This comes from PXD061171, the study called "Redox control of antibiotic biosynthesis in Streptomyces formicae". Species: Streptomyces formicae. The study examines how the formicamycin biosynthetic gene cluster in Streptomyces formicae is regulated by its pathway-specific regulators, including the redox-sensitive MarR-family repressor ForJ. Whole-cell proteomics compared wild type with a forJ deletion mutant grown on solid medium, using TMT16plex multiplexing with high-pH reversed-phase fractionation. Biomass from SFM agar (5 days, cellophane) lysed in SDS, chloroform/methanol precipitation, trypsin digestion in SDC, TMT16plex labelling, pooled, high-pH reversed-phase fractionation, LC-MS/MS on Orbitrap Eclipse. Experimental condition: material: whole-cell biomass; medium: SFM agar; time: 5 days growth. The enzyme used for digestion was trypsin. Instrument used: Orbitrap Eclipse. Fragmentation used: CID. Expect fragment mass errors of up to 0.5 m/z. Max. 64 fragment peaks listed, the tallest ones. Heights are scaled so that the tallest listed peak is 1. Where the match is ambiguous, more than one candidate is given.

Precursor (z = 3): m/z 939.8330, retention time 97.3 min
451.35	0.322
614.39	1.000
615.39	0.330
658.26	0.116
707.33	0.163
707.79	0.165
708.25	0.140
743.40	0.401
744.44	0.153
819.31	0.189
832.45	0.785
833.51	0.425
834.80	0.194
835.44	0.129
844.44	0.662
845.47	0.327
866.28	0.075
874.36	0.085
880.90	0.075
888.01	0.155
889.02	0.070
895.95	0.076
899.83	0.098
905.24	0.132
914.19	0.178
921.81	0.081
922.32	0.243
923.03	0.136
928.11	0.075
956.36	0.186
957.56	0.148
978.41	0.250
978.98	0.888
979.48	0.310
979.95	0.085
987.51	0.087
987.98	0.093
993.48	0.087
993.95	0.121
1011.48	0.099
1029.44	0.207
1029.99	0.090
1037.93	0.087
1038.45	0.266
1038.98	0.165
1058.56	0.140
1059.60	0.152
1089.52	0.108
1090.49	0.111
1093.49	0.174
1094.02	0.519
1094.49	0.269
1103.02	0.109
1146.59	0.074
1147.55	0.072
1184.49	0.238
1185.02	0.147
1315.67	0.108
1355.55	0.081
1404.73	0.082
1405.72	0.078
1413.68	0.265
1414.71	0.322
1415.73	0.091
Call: [TMTpro]-WLDLPC[Carbamidomethyl]GPAVSC[Carbamidomethyl]VTLTEYK[TMTpro] - 0.99
Mods: a TMTpro tag on the N-terminus, carbamidomethylation on C6, carbamidomethylation on C12 and a TMTpro tag on K19
Monoisotopic mass: 2816.4738 Da
Protein: Uncharacterized protein (KY5_3828, A0A291QBG3)
Residues: 145-163
Taxon: Streptomyces formicae
Ion assignments:
451.35	0.322 [y1]
614.39	1.000 [y2]
615.39	0.330 [y2 M+1]
658.26	0.116 [?]
707.33	0.163 [b10++]
707.79	0.165 [?]
708.25	0.140 [?]
743.40	0.401 [y3]
744.44	0.153 [y3 M+1]
819.31	0.189 [?]
832.45	0.785 [b4]
833.51	0.425 [b4 M+1]
834.80	0.194 [?]
835.44	0.129 [?]
844.44	0.662 [y4]
845.47	0.327 [y4 M+1]
866.28	0.075 [?]
874.36	0.085 [?]
880.90	0.075 [b13++]
888.01	0.155 [?]
889.02	0.070 [?]
895.95	0.076 [?]
899.83	0.098 [?]
905.24	0.132 [?]
914.19	0.178 [?]
921.81	0.081 [?]
922.32	0.243 [?]
923.03	0.136 [?]
928.11	0.075 [?]
956.36	0.186 [?]
957.56	0.148 [y5]
978.41	0.250 [?]
978.98	0.888 [?]
979.48	0.310 [?]
979.95	0.085 [?]
987.51	0.087 [?]
987.98	0.093 [b15++]
993.48	0.087 [?]
993.95	0.121 [y15++]
1011.48	0.099 [?]
1029.44	0.207 [?]
1029.99	0.090 [?]
1037.93	0.087 [b16++]
1038.45	0.266 [?]
1038.98	0.165 [?]
1058.56	0.140 [y6]
1059.60	0.152 [?]
1089.52	0.108 [b6]
1090.49	0.111 [?]
1093.49	0.174 [b17-H2O++]
1094.02	0.519 [?]
1094.49	0.269 [?]
1103.02	0.109 [b17++]
1146.59	0.074 [b7]
1147.55	0.072 [?]
1184.49	0.238 [?]
1185.02	0.147 [?]
1315.67	0.108 [?]
1355.55	0.081 [?]
1404.73	0.082 [y9]
1405.72	0.078 [y9 M+1]
1413.68	0.265 [b10]
1414.71	0.322 [?]
1415.73	0.091 [?]